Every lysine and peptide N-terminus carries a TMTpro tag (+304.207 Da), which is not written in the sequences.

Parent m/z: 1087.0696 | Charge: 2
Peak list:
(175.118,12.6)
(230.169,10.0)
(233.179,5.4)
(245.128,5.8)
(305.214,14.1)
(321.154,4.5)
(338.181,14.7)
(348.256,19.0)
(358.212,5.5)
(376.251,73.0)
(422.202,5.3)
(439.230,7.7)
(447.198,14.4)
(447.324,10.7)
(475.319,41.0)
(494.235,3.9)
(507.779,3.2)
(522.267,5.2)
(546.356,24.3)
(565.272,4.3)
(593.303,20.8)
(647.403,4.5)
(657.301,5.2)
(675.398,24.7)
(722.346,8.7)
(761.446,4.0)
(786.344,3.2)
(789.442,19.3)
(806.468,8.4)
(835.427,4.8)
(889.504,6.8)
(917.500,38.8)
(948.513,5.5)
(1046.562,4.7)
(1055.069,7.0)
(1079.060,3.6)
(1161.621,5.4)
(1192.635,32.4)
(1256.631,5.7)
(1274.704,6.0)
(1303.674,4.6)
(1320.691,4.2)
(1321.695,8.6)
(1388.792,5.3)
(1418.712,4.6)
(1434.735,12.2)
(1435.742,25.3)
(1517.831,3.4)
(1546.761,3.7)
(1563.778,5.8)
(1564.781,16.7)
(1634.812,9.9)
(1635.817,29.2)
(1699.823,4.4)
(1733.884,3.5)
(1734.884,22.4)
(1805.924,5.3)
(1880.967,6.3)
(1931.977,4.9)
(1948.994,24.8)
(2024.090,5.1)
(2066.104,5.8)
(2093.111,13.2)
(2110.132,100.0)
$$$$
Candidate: AVAENQPFLIEAM[Oxidation]TYR
Conf.: 99%
Mods: oxidation on M13
Elemental formula: C91[13C]7H154N22[15N]2O29S
Monoisotopic mass: 2172.1210 Da
Mass error: +1.7 ppm
Explained intensity: 58%
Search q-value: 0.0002
From protein: 2-oxoisovalerate dehydrogenase subunit alpha, mitochondrial (Bckdha, P50136)
Residues: 314-329
Organism: Mus musculus
Peak annotations: y1 = 175.118 | internal-PF = 245.128 | cleaved tag = 305.214 | y2-NH3 = 321.154 | y2 = 338.181 | a1 = 348.256 | internal-PFL = 358.212 | b1 = 376.251 | y3-NH3 = 422.202 | y3 = 439.230 | a2 = 447.324 | b2 = 475.319 | y4-CH4SO = 522.267 | b3 = 546.356 | y5-CH4SO = 593.303 | a4 = 647.403 | y5 = 657.301 | b4 = 675.398 | y6-CH4SO = 722.346 | a5 = 761.446 | y6 = 786.344 | b5 = 789.442 | y7-CH4SO = 835.427 | a6 = 889.504 | b6 = 917.500 | y8-CH4SO = 948.513 | p-CH4SO++ = 1055.069 | b8 = 1161.621 | y10-CH4SO = 1192.635 | y10 = 1256.631 | b9 = 1274.704 | y11-CH4SO = 1320.691 | y12-CH4SO = 1434.735 | y13-CH4SO = 1563.778 | y14-CH4SO = 1634.812 | y15-CH4SO = 1733.884

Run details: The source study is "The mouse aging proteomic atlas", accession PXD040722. The biological material was derived from Mus musculus. Sample details: strain: C57BL/6J; genotype: wild type; mixed in run: ages 6, 15, 24 and 30 months. The digest was prepared with trypsin. Spectra from Orbitrap Fusion Lumos.